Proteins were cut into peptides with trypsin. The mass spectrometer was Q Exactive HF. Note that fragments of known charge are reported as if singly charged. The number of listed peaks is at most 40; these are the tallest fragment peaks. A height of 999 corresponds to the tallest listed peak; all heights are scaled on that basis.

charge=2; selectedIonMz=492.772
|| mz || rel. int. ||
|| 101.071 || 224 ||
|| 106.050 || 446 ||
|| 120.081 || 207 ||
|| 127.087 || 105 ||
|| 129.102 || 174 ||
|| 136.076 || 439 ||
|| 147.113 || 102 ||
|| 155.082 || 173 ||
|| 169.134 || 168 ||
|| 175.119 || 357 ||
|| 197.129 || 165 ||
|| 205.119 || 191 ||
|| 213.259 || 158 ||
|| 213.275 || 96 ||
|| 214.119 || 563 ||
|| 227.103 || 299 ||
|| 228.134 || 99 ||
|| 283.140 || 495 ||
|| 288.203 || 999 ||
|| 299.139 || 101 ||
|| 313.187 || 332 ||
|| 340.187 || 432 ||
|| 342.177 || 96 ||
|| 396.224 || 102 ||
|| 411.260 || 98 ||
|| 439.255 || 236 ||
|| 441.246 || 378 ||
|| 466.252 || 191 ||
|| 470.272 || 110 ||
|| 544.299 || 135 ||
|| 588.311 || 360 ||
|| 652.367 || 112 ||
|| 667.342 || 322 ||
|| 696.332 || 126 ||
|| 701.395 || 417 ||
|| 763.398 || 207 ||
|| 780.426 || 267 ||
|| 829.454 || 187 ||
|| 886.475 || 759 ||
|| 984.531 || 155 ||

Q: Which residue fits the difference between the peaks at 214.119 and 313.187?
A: The gap is 99.068, which matches valine (V), residue mass 99.068.

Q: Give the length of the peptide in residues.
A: Its length is 9 residues.

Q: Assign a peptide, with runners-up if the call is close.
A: VNVQPELVS [99%]

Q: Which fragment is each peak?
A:
106.050	y1
205.119	y2
544.299	y5
214.119	b2
313.187	b3
441.246	b4
667.342	b6
780.426	b7
763.398	b7-NH3
984.531	p
340.187	internal PEL
342.177	internal NVQ
439.255	internal PELV
101.071	immonium Q

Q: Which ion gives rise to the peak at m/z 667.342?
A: The peak at m/z 667.342 is b6: the first 6 residues (VNVQPE), charge 1+.